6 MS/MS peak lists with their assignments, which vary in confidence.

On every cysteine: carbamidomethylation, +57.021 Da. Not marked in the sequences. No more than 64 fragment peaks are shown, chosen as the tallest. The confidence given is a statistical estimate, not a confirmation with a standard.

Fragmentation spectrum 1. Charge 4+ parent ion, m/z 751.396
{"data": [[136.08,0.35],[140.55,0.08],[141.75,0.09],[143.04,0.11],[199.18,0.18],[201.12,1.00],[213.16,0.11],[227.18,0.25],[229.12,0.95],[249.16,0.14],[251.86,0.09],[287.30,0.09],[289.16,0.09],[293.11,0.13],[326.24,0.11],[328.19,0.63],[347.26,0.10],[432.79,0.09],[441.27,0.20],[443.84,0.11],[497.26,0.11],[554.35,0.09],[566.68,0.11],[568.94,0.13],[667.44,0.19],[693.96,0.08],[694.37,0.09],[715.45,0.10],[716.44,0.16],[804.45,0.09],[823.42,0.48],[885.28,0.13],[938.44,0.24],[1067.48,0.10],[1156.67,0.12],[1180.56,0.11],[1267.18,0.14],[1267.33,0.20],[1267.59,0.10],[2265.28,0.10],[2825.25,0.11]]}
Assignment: DLVILLYETALLSSGFSLEDPQTHANR (90%)
Modifications: none; Matched intensity: 69%; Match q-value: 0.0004; Organism: Homo sapiens
What each peak is: 289.16 [y2] | 497.26 [y4] | 823.42 [y7] | 938.44 [y8] | 1067.48 [y9] | 1180.56 [y10] | 1267.59 [y11] | 229.12 [b2] | 328.19 [b3] | 441.27 [b4] | 554.35 [b5] | 667.44 [b6] | 201.12 [a2] | 199.18 [int(IL-28)] | 213.16 [int(LV)] | 227.18 [int(IL)] | 293.11 [int(YE)] | 326.24 [int(LVI)] | 136.08 [Y immonium]

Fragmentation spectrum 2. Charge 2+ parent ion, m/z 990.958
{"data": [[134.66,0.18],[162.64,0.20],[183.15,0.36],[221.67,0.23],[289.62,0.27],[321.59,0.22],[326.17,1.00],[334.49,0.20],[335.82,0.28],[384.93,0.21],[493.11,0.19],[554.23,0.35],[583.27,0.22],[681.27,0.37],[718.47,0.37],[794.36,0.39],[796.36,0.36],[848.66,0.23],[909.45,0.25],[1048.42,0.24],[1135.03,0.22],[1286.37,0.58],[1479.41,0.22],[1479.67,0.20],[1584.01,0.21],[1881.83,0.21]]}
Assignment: (-17.03)-QDEPIDLFMIEIMEM(+15.99)K (50%); else (-17.03)-QDEPIDLFMIEIM(+15.99)EMK (40%)
Localization is not certain.
Organism: Homo sapiens
What each peak is (top candidate): 554.23 [y4] | 796.36 [y6] | 909.45 [y7] | 681.27 [b6] | 794.36 [b7] | 326.17 [int(PID)]

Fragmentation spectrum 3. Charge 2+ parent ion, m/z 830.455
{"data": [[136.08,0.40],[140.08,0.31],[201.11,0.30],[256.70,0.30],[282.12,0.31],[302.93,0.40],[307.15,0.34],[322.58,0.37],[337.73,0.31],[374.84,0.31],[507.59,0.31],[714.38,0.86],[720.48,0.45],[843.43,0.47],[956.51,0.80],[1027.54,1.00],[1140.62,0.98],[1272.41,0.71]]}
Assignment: ATSFLLALEPELEAR (90%)
Modifications: none; Matched intensity: 46%; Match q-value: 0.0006; Organism: Homo sapiens
What each peak is: 714.38 [y6] | 843.43 [y7] | 956.51 [y8] | 1027.54 [y9] | 1140.62 [y10]

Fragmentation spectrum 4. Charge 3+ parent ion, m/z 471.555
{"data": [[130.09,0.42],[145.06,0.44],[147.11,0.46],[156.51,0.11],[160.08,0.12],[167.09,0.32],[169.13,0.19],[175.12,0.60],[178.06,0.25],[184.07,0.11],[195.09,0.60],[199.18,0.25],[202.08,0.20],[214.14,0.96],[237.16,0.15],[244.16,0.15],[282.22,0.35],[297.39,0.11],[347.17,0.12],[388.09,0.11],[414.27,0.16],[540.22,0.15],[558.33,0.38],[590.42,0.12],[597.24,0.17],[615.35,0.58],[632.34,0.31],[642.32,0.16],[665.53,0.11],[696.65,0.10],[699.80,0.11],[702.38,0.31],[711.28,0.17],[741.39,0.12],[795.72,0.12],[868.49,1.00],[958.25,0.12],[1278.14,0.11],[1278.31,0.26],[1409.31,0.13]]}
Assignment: GHSGGSGGGGSGSGPGIK (90%)
Modifications: none; Matched intensity: 39%; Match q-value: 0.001; Organism: Homo sapiens
What each peak is: 147.11 [y1] | 414.27 [y4] | 558.33 [y6] | 615.35 [y7] | 702.38 [y8] | 195.09 [b2] | 540.22 [b7] | 597.24 [b8] | 711.28 [b10] | 130.09 [y1-17] | 741.39 [y9-18] | 167.09 [a2] | 184.07 [int(SGG-18)] | 202.08 [int(SGG)]

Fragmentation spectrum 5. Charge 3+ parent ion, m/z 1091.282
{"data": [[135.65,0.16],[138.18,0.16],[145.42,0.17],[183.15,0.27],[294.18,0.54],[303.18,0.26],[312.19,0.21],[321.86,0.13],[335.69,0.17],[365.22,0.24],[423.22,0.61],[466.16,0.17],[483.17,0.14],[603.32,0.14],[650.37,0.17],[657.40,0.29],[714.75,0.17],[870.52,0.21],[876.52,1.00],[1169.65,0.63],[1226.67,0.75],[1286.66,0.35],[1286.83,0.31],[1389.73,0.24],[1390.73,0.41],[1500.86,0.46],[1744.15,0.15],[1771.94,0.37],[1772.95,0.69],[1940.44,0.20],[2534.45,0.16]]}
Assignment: TPLPSAPVLPELTAIPLTAYGPMAAAAAAAAVVR (60%)
What each peak is: 657.40 [y7] | 870.52 [y10] | 1169.65 [y13] | 1226.67 [y14] | 1389.73 [y15] | 1771.94 [y19] | 312.19 [b3] | 876.52 [b9] | 1500.86 [b15] | 294.18 [b3-18] | 603.32 [int(PLTAYG)] | 1772.95 [y19 isotope]

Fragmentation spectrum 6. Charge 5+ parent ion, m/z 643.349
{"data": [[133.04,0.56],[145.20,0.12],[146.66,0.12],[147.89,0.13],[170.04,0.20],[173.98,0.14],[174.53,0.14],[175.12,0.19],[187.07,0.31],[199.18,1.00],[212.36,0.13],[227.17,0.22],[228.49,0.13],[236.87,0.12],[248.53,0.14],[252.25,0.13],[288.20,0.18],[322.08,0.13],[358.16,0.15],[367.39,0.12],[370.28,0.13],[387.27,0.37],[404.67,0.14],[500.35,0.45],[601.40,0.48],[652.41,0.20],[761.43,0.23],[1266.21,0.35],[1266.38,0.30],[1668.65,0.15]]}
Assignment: LIEEVMIGEDKLIHFSGVALGEACTIVLR (90%)
Modifications: only the fixed ones; Matched intensity: 58%; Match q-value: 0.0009; Organism: Homo sapiens
What each peak is: 175.12 [y1] | 288.20 [y2] | 387.27 [y3] | 500.35 [y4] | 601.40 [y5] | 761.43 [y6] | 227.17 [b2] | 199.18 [a2] | 187.07 [int(GE)] | 358.16 [int(EEV)] | 133.04 [C(cam) immonium]

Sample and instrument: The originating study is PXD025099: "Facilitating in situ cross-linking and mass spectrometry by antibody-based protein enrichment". Source species: Homo sapiens. The digestion used trypsin. The instrument in this experiment was Q Exactive HF; ions were fragmented by HCD.